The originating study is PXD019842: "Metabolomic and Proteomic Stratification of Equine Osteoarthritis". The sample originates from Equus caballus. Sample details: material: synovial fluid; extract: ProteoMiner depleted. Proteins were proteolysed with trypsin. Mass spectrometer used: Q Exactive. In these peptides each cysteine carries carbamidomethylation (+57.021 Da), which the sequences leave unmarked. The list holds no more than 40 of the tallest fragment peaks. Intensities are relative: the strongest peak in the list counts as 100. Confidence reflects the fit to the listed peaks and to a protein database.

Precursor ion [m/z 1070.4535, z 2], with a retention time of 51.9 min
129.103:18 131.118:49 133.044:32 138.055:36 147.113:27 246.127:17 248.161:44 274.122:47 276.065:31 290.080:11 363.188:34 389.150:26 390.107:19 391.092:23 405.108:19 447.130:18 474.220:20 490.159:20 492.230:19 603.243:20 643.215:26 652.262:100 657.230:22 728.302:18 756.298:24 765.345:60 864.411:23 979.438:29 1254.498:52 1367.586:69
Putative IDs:
1. ICDNGNVLCDDVICEDTK - 0.99
Elemental formula: C84H138N24O35S3 | Theoretical neutral mass: 2138.8919 Da | Precursor error: +0.3 ppm | Organism: Equus caballus | Neutral mass: 2138.892 Da | Termini: one end was not made by the enzyme
Fragment matches:
129.103 18 y1-H2O
131.118 49 unknown
133.044 32 imm C(cam)
138.055 36 unknown
147.113 27 y1
246.127 17 a2
248.161 44 y2
274.122 47 b2
276.065 31 int. CD
290.080 11 int. CE
363.188 34 y3
389.150 26 b3
390.107 19 int. CDN
391.092 23 int. CDD
405.108 19 int. CED
447.130 18 int. CDNG
474.220 20 y4-H2O
490.159 20 int. CDDV
492.230 19 y4
603.243 20 unknown
643.215 26 unknown
652.262 100 y5
657.230 22 b6-NH3
728.302 18 unknown
756.298 24 b7-NH3
765.345 60 y6
864.411 23 y7
979.438 29 y8
1254.498 52 y10
1367.586 69 y11